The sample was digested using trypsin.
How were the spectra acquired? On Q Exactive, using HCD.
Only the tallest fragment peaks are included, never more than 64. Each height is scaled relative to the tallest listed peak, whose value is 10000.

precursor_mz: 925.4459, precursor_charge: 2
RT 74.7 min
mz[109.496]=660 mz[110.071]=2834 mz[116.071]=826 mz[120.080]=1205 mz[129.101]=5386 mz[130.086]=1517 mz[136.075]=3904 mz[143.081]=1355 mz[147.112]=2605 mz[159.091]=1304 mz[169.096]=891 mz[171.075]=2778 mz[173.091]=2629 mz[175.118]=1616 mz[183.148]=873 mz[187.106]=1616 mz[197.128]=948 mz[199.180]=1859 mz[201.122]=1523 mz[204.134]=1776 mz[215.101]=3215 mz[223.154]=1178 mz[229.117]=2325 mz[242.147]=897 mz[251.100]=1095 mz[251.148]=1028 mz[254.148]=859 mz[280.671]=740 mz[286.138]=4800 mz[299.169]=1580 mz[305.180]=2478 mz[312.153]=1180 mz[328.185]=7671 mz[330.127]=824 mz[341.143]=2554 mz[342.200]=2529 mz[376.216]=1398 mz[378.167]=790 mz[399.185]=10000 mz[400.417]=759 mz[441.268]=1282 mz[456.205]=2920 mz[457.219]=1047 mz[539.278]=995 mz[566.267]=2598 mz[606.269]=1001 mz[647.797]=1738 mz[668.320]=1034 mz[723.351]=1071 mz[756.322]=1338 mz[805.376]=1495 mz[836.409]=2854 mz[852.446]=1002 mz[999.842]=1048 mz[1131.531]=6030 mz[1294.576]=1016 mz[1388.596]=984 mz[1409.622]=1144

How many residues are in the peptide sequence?
Number of residues: 16.

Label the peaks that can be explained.
110.071,immonium H
129.101,y1-18
130.086,y1-17
136.075,immonium Y
147.112,y1
187.106,a2
204.134,y2
215.101,b2
305.180,y3
328.185,b3
342.200,int(DII)
376.216,y4
441.268,b4
539.278,y5
566.267,y10^2+
647.797,y11^2+
668.320,y6
756.322,int(PTQHEY)
805.376,y7
1131.531,y10
1294.576,b11-17
1409.622,y12

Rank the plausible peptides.
1. VDIIDYPTQHEYATGK, probability 99%

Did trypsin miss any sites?
No, none.

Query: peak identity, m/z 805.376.
The peak at m/z 805.376 belongs to y7, i.e. the last 7 residues (HEYATGK), charge 1+.